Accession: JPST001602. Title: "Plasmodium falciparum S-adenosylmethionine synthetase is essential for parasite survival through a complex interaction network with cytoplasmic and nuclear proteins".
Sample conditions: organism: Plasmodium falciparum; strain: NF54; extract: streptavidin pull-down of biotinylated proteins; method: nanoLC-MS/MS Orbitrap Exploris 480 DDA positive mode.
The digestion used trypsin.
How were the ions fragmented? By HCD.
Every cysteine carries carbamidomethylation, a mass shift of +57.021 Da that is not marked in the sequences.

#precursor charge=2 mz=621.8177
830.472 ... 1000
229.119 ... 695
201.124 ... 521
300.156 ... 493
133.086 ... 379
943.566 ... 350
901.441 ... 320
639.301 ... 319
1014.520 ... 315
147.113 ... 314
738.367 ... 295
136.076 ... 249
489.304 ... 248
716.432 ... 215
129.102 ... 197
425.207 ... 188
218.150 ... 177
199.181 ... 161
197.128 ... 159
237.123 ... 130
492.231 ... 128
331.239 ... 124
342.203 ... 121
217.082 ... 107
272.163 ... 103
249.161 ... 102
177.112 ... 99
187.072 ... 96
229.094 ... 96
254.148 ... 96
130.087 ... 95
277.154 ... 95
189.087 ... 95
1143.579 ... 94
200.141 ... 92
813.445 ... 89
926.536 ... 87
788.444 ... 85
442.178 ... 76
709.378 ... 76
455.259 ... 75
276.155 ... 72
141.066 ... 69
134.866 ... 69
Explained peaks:
129.10,y1-H2O
130.09,y1-NH3
136.08,imm Y
147.11,y1
201.12,a2
229.12,b2
276.16,y2
342.20,b3
492.23,y4
639.30,y5
738.37,y6
901.44,y7
1014.52,y8
Best candidate: VELYVFSEEK [very strong, 99%]
Modifications: none
Mass error: +2.3 ppm
Intensity explained: 41%
Cleavages seen: 7 of 9
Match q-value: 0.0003
Measured neutral mass: 1241.621 Da